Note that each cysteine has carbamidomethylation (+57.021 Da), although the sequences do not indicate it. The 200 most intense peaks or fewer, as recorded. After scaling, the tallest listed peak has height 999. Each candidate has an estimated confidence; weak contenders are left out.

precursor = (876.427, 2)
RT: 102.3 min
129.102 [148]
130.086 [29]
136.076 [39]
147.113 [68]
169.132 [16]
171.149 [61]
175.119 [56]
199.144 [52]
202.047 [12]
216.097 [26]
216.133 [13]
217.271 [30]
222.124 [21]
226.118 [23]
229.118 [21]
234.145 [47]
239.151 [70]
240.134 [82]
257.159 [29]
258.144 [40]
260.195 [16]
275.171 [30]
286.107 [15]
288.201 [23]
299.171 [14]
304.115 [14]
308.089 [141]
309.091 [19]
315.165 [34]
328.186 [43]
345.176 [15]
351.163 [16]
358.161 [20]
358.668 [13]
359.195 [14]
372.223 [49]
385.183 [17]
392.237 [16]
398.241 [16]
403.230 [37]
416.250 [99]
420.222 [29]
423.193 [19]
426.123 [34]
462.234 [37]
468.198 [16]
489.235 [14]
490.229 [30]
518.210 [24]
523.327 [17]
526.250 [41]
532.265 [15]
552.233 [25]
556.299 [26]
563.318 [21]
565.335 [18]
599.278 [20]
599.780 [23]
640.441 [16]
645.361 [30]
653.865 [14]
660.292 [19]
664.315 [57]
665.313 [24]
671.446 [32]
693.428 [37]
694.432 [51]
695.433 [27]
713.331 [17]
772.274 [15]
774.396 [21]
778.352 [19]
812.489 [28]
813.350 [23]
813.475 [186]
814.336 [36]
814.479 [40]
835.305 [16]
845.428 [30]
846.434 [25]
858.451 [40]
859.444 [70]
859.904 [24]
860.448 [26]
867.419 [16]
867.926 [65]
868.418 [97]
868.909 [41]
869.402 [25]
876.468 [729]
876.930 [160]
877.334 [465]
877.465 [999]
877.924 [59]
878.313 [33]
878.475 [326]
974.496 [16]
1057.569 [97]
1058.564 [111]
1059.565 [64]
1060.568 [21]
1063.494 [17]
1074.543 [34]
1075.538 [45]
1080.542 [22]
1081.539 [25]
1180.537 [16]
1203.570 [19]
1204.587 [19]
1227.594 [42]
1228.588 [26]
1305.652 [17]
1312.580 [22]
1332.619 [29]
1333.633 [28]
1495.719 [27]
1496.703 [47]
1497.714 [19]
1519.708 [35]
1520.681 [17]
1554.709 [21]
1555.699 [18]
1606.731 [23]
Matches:
  QKYEETQAELEGAQK (99%)
Modifications: none | Intensity explained: 15% | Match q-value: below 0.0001 | From protein: Myosin heavy chain, fast skeletal muscle (myhb, F1QVX3) | Protein positions: 1460-1474 | Protein's organism: Danio rerio
What each peak is: 147.113 = y1 +K | 275.171 = y2 +Q | 403.230 = y4 +GA | 532.265 = y5 +E | 645.361 = y6 +L | 774.396 = y7 +E | 845.428 = y8 +A | 1074.543 = y10 +TQ | 1203.570 = y11 +E | 1332.619 = y12 +E | 257.159 = b2 +QK | 420.222 = b3 +Y | 129.102 = y1-H2O | 130.086 = y1-NH3 | 258.144 = y2-NH3 | 1606.731 = y14-NH3 | 239.151 = b2-H2O | 240.134 = b2-NH3 | 660.292 = b5-H2O | 867.419 = precursor-H2O++ | 867.926 = precursor-NH3++ | 136.076 = imm Y | 846.434 = y8 13C | 1075.538 = y10 13C | 1333.633 = y12 13C
Probably mixed in: VVEIDSGRQQDYESK/2 at m/z 876.93, with 199.144 = b2 | 234.145 = y2 | 328.186 = b3 | 526.250 = y4 | 556.299 = b5 | 1227.594 = b11 | 1312.580 = y11

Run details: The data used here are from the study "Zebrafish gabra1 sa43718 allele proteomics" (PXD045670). The material is from Danio rerio. Experimental condition: material: whole brain homogenate. Cleaved with trypsin. The mass spectrometer used for acquisition was Q Exactive.